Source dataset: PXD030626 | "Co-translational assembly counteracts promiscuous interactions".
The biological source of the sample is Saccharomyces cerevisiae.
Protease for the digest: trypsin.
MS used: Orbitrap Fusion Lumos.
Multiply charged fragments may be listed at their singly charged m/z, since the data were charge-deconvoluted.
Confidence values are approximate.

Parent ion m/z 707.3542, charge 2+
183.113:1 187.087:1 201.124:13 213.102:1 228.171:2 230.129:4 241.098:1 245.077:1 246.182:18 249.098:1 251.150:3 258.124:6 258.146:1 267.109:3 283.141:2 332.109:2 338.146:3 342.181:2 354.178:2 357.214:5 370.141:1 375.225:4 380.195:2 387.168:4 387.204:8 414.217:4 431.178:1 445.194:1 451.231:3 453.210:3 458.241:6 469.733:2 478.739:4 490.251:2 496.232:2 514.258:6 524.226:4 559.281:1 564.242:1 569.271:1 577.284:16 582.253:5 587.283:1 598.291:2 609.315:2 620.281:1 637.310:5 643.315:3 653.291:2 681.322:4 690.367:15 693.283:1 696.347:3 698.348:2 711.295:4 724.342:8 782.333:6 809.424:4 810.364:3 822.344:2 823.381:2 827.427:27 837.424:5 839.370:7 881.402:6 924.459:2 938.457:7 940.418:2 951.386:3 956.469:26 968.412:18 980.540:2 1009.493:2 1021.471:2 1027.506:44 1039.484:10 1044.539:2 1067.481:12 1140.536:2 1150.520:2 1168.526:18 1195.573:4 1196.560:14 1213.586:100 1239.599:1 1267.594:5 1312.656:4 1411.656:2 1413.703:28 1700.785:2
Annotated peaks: y2+ = 246.182 | y3+ = 375.225 | y4+ = 490.251 | y5+ = 577.284 | y6+ = 690.367 | y7+ = 827.427 | y7++ = 414.217 | y8+ = 956.469 | y8++ = 478.739 | y9+ = 1027.506 | y9++ = 514.258 | y10+ = 1213.586 | y11+ = 1312.656 | b2+ = 201.124 | b3+ = 387.204 | b4+ = 458.241 | b5+ = 587.283 | b6+ = 724.342 | b7+ = 837.424 | b8+ = 924.459 | b9+ = 1039.484 | b10+ = 1168.526 | b11+ = 1267.594 | y2-H2O+ = 228.171 | y3-H2O+ = 357.214 | y7-H2O+ = 809.424 | y8-H2O+ = 938.457 | y8-H2O++ = 469.733 | y9-H2O+ = 1009.493 | y10-H2O+ = 1195.573 | y10-NH3+ = 1196.560 | y10-H2O++ = 598.291 | b2-H2O+ = 183.113 | b5-H2O+ = 569.271 | b9-H2O+ = 1021.471 | b10-H2O+ = 1150.520 | a6+ = 696.347 | a10+ = 1140.536 | a11+ = 1239.599 | parent-H2O++ = 698.348 | parent+ = 1413.703 | internal WA-CO = 230.129 | internal DE = 245.077 | internal EH-H2O = 249.098 | internal HL = 251.150 | internal WA = 258.124 | internal EH = 267.109 | internal SDE = 332.109 | internal AEH = 338.146 | internal EHL = 380.195 | internal WAE = 387.168 | internal SDEV = 431.178 | internal LSDE = 445.194 | internal AEHL = 451.231 | internal HLSD = 453.210 | internal WAEH = 524.226
Proposed sequence: TVWAEHLSDEVK, 99%
Chemical formula: C63H96N16O21
Monoisotopic mass: 1412.6936 Da
From protein: Large ribosomal subunit protein uL3 (RPL3, P14126)
Location: 104-115
Neutral mass: 1412.694 Da
Cleavage: one end was not made by the enzyme
Residues whose order the peaks leave open: none